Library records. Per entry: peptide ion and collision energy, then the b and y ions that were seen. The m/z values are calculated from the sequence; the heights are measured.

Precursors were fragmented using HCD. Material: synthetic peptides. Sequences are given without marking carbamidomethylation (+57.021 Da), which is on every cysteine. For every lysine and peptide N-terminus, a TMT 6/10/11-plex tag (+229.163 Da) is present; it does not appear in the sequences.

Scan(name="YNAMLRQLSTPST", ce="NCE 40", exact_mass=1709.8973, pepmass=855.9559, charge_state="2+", peak_list={104.052: (90, "imm. M"), 120.066: (20, "y_1"), 207.098: (180, "y_2"), 304.150: (589, "y_3"), 393.234: (400, "b_1"), 405.198: (70, "y_4"), 489.773: (420, "b_6(2+)"), 507.276: (450, "b_2"), 553.803: (140, "b_7(2+)"), 578.314: (609, "b_3"), 610.345: (110, "b_8(2+)"), 653.861: (170, "b_9(2+)"), 704.384: (110, "b_10(2+)"), 709.354: (999, "b_4"), 733.373: (20, "y_7"), 796.427: (60, "b_12(2+)"), 822.438: (470, "b_5"), 889.474: (60, "y_8"), 978.539: (140, "b_6"), 1002.558: (60, "y_9"), 1106.598: (30, "b_7"), 1133.598: (70, "y_10"), 1204.635: (100, "y_11"), 1219.682: (20, "b_8"), 1306.714: (30, "b_9"), 1318.678: (110, "y_12")})

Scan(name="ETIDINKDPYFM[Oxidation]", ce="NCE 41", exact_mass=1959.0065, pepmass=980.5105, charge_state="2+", peak_list={166.053: (50, "y_1"), 313.122: (50, "y_2"), 359.213: (340, "b_1"), 460.260: (340, "b_2"), 573.238: (20, "y_4"), 573.345: (140, "b_3"), 636.882: (110, "b_7(2+)"), 688.371: (999, "b_4"), 694.395: (879, "b_8(2+)"), 742.922: (50, "b_9(2+)"), 801.456: (160, "b_5"), 824.453: (70, "b_10(2+)"), 897.988: (10, "b_11(2+)"), 915.498: (160, "b_6"), 1272.756: (10, "b_7"), 1387.783: (30, "b_8")})

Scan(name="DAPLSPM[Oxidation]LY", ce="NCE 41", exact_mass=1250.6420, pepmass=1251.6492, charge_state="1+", peak_list={182.081: (20, "y_1"), 295.165: (30, "y_2"), 345.197: (999, "b_1"), 416.234: (619, "b_2"), 513.287: (460, "b_3"), 539.253: (10, "y_4"), 626.371: (260, "b_4"), 713.403: (150, "b_5"), 810.456: (20, "b_6")})

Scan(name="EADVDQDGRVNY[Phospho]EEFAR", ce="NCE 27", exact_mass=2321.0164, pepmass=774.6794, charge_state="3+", peak_list={175.119: (110, "y_1"), 246.156: (40, "y_2"), 359.213: (30, "b_1"), 393.224: (100, "y_3"), 522.267: (50, "y_4"), 545.277: (200, "b_3"), 554.229: (10, "y_8(2+)"), 608.294: (100, "b_9(2+)"), 632.280: (20, "y_9(2+)"), 644.345: (30, "b_4"), 651.310: (20, "y_5"), 657.828: (70, "b_10(2+)"), 660.790: (999, "y_10(2+)"), 714.849: (40, "b_11(2+)"), 718.304: (40, "y_11(2+)"), 759.372: (360, "b_5"), 782.333: (270, "y_12(2+)"), 836.364: (30, "b_12(2+)"), 887.431: (20, "b_6"), 889.381: (230, "y_14(2+)"), 900.886: (70, "b_13(2+)"), 965.407: (150, "b_14(2+)"), 982.413: (40, "y_16(2+)"), 1002.458: (310, "b_7"), 1008.382: (50, "y_7"), 1038.941: (80, "b_15(2+)"), 1074.460: (70, "b_16(2+)"), 1107.451: (30, "y_8")})

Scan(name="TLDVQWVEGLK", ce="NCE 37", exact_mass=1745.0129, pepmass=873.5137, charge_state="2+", peak_list={331.218: (250, "b_1"), 376.276: (370, "y_1"), 444.302: (130, "b_2"), 489.360: (90, "y_2"), 546.381: (450, "y_3"), 559.329: (999, "b_3"), 658.397: (270, "b_4"), 675.424: (380, "y_4"), 774.492: (250, "y_5"), 786.456: (500, "b_5"), 960.572: (230, "y_6"), 972.535: (240, "b_6"), 1071.604: (220, "b_7"), 1088.630: (130, "y_7"), 1187.699: (150, "y_8"), 1200.646: (120, "b_8"), 1257.668: (80, "b_9"), 1302.725: (70, "y_9"), 1370.752: (40, "b_10"), 1415.810: (50, "y_10")})

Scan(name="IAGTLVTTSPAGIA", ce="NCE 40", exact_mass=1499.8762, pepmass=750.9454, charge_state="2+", peak_list={203.139: (30, "y_2"), 343.254: (250, "b_1"), 414.291: (150, "b_2"), 428.250: (70, "y_5"), 471.313: (100, "b_3"), 572.361: (440, "b_4"), 685.445: (999, "b_5"), 784.513: (509, "b_6"), 885.561: (230, "b_7"), 986.608: (60, "b_8"), 1073.640: (110, "b_9")})

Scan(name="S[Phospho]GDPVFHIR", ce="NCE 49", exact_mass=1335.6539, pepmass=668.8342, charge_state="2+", peak_list={175.119: (999, "y_1"), 288.203: (270, "y_2"), 397.169: (70, "b_1"), 425.262: (190, "y_3"), 569.217: (290, "b_3"), 572.330: (120, "y_4"), 671.399: (40, "y_5"), 765.338: (70, "b_5"), 768.452: (889, "y_6")})

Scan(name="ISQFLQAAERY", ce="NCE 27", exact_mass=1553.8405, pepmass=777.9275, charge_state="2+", peak_list={182.081: (30, "y_1"), 338.182: (300, "y_2"), 343.254: (719, "b_1"), 430.286: (190, "b_2"), 467.225: (60, "y_3"), 538.262: (70, "y_4"), 558.345: (210, "b_3"), 609.299: (150, "y_5"), 687.391: (899, "b_10(2+)"), 705.413: (280, "b_4"), 737.358: (190, "y_6"), 818.497: (340, "b_5"), 850.442: (170, "y_7"), 946.556: (330, "b_6"), 997.510: (200, "y_8"), 1017.593: (210, "b_7"), 1088.630: (200, "b_8"), 1125.569: (110, "y_9"), 1212.601: (999, "y_10"), 1217.673: (340, "b_9")})

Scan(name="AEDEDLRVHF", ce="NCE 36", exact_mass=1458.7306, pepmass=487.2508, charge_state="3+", peak_list={166.086: (290, "y_1"), 301.207: (90, "b_1"), 303.145: (150, "y_2"), 336.203: (190, "y_5(2+)"), 430.250: (200, "b_2"), 529.769: (999, "b_7(2+)"), 545.277: (609, "b_3"), 558.315: (100, "y_4"), 579.304: (110, "b_8(2+)"), 647.833: (90, "b_9(2+)"), 671.399: (110, "y_5"), 674.319: (170, "b_4"), 786.426: (90, "y_6"), 789.346: (859, "b_5"), 902.430: (130, "b_6")})

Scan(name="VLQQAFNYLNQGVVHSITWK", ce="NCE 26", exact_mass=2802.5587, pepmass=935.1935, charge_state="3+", peak_list={500.793: (500, "y_6(2+)"), 863.519: (999, "y_5"), 971.031: (999, "b_15(2+)"), 1000.578: (999, "y_6"), 1014.547: (500, "b_16(2+)")})